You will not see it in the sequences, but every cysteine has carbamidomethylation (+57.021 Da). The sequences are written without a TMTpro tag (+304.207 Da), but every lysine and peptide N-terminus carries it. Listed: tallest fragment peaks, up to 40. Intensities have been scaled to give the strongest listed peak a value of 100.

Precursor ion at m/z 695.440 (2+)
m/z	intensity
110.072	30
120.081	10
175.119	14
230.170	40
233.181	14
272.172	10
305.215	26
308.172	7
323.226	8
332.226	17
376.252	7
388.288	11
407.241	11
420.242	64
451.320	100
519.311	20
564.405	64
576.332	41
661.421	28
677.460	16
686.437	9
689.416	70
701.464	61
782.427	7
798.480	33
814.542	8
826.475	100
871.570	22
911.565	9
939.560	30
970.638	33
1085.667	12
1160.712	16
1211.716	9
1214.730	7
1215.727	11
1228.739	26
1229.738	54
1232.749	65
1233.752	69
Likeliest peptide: DVGLHLK - 0.70; else DVGLHIK - 0.25
What each peak is (top candidate): 110.072 (H immonium), 305.215 (whole tag), 308.172 (int(GLH)), 407.241 (int(VGLH)), 420.242 (b1), 451.320 (y1), 519.311 (b2), 564.405 (y2), 576.332 (b3), 661.421 (a4), 686.437 (precursor-H2O++), 689.416 (b4), 701.464 (y3), 798.480 (a5), 814.542 (y4), 826.475 (b5), 871.570 (y5), 911.565 (a6), 939.560 (b6), 970.638 (y6)

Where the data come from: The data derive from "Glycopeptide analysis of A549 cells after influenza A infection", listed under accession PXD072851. Cells lysed in strong lysis buffer, trypsin digestion, TMT labelling, glycopeptide enrichment with phenylboronic acid beads (glyco proteome), off-line pre-fractionation, nano-LC-MS/MS on Orbitrap (Q Exactive Plus / Exploris 480). Sample conditions: organism: Homo sapiens; influenza A virus; strain: A549; material: cells; fraction: F13. Proteolysis: trypsin. Precursor fragmentation: HCD.